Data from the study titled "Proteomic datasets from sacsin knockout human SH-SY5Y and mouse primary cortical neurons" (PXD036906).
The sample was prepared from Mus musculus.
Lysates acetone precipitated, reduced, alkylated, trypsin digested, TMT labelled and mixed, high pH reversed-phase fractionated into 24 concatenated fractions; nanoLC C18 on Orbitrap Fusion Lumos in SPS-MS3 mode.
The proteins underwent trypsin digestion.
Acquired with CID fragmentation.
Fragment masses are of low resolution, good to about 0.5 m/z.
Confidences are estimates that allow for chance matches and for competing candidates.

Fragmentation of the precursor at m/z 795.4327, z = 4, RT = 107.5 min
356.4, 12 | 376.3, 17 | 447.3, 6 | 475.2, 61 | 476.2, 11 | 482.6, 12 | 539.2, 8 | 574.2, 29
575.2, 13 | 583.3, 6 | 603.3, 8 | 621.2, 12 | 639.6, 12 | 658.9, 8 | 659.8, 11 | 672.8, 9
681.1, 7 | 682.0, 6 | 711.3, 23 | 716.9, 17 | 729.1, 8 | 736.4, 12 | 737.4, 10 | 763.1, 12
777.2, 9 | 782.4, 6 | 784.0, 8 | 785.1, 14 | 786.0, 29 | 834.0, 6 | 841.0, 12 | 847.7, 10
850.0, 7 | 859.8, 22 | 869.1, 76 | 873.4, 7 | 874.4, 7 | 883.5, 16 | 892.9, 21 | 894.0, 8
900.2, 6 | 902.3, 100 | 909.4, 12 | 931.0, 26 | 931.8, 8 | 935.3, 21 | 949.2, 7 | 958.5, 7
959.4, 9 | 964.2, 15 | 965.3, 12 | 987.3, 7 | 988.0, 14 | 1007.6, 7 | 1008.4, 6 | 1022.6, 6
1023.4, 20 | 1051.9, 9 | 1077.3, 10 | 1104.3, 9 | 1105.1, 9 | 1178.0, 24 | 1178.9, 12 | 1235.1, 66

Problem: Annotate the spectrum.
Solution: 376.3 y1 +K[+229.1629] | 475.2 y2 +V | 574.2 y3 +V | 711.3 y4 +H | 716.9 y10^2 | 931.0 y13^2 +YQH | 988.0 y14^2 +L | 1051.9 y15^2 +Q | 964.2 b7 | 1077.3 b8 +L | 909.4 b14^2 | 1023.4 b16^2 +VQ | 1104.3 b17^2 +Y | 1178.0 b18^2 +F | 1235.1 b19^2 +L | 869.1 b20^3 +H | 902.3 b21^3 +V | 935.3 b22^3 or y21-H2O^3 | 476.2 y2 isotope | 575.2 y3 isotope

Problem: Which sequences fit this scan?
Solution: [+229.1629]-AGNYEEALQLYQHAVQYFLHVVK[+229.1629] (99%)